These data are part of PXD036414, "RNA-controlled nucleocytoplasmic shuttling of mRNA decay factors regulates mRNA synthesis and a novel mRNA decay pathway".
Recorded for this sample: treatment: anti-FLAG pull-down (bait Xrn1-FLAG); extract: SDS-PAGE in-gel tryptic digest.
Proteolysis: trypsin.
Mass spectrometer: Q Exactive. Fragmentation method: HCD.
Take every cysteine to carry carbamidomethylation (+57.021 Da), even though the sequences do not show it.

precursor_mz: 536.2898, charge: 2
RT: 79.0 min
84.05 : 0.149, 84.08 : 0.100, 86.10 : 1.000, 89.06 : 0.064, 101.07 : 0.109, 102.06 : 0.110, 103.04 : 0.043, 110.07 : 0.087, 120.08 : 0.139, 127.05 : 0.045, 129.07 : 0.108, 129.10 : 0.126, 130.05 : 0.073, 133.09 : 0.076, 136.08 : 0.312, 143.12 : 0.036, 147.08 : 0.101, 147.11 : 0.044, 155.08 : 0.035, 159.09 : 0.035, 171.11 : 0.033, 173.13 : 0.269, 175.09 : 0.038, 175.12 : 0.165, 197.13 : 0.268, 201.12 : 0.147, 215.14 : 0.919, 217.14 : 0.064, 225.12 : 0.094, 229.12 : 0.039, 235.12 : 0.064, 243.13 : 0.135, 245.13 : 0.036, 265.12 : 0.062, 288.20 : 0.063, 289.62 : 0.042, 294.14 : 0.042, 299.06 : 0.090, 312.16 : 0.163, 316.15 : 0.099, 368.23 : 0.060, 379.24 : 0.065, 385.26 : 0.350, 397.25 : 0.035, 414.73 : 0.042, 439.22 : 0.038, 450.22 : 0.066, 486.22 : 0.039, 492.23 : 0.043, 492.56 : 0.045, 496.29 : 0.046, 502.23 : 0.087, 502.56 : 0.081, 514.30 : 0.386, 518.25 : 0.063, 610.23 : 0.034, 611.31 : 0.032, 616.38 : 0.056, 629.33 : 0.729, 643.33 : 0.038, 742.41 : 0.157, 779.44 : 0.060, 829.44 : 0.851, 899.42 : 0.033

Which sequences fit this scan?
EISLDEPIR
P(correct): 99%
Could also be: none

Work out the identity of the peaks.
175.12 is y1+, 288.20 is y2+, 385.26 is y3+, 514.30 is y4+, 629.33 is y5+, 742.41 is y6+, 829.44 is y7+, 243.13 is b2+, 368.23 is y3-NH3+, 496.29 is y4-H2O+, 611.31 is y5-H2O+, 225.12 is b2-H2O+, 312.16 is b3-H2O+, 102.06 is a1+, 215.14 is a2+, 173.13 is internal IS-CO, 201.12 is internal IS, 229.12 is internal LD, 316.15 is internal SLD, 84.05 is E-H2O immonium, 86.10 is L/I immonium

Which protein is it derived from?
RNA cytidine acetyltransferase (KRE33, P53914), residues 467 to 475.